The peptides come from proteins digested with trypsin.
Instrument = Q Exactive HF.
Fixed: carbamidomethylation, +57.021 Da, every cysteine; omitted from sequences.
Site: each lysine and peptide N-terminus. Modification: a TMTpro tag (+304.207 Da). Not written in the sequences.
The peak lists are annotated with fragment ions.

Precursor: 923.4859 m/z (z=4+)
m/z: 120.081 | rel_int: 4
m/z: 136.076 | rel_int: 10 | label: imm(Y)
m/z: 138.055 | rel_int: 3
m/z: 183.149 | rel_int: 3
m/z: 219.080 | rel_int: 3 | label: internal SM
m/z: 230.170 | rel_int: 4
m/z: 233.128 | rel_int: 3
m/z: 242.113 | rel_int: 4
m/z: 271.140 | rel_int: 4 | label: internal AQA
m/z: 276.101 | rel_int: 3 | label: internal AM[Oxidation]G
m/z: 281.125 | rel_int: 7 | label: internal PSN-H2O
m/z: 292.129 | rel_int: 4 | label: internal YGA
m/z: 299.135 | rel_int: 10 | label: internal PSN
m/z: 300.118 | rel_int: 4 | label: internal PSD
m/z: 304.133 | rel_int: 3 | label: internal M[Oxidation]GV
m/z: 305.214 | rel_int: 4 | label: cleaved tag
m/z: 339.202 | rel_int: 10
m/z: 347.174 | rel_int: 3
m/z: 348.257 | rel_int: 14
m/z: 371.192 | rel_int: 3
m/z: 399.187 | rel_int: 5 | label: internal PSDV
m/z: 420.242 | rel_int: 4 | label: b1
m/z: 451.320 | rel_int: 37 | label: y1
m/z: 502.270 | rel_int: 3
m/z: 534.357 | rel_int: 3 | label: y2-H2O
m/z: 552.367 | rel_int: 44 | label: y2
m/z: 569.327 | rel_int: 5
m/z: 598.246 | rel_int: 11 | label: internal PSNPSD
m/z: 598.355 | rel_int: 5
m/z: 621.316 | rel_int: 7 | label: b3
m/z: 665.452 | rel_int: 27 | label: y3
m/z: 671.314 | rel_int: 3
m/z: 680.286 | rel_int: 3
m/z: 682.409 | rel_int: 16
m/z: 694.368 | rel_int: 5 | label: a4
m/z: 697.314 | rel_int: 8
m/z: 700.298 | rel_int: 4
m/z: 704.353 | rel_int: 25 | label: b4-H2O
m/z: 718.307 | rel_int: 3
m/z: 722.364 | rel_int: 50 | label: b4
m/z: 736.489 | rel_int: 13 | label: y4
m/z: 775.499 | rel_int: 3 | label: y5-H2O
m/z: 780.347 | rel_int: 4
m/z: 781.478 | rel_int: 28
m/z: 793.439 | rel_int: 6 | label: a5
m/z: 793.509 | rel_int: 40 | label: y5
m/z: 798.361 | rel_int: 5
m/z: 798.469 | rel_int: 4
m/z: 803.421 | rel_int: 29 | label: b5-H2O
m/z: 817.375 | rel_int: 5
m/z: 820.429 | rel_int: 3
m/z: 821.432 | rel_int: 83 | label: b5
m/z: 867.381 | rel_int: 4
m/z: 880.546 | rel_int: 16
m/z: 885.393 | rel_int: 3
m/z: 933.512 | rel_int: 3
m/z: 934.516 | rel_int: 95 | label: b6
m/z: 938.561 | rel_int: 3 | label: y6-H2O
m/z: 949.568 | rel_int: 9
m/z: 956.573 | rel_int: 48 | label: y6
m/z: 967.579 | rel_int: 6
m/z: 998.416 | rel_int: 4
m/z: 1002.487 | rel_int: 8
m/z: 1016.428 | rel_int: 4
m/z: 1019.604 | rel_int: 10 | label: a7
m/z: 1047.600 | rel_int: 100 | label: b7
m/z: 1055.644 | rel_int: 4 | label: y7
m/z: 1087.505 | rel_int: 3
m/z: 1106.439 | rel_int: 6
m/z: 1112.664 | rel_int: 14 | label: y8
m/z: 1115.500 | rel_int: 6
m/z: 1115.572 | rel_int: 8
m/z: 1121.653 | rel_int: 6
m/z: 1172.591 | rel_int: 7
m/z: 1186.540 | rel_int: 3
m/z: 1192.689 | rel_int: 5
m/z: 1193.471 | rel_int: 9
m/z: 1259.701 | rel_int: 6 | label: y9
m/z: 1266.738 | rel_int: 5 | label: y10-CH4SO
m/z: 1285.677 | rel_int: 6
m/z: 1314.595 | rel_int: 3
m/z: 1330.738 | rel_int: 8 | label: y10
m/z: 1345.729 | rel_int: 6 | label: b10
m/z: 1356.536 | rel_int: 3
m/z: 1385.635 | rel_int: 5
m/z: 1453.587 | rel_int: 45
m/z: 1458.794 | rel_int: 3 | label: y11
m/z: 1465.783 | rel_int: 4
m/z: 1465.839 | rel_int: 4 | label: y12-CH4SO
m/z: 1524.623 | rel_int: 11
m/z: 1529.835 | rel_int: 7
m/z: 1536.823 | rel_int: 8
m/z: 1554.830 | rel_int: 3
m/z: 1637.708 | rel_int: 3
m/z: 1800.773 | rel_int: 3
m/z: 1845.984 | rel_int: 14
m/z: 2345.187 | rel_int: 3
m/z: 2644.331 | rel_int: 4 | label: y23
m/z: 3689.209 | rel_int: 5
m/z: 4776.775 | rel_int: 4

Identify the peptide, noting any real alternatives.
DSNTVLLPSNPSDVTSMVAQAM[Oxidation]GVYGALTK
Est. probability: 99%
Next best: -
Probable co-eluting peptide: YTIVVSATASDAAPLQYLAPYSGCSMGEYFR, 4+, precursor 923.95. Ions: 569.327 is b2, 671.314 is y5, 682.409 is b3, 781.478 is b4, 880.546 is b5, 967.579 is b6, 1106.439 is y9, 1193.471 is y10, 1356.536 is y11, 1453.587 is y12, 1524.623 is y13, 1554.830 is b13, 1637.708 is y14, 1800.773 is y15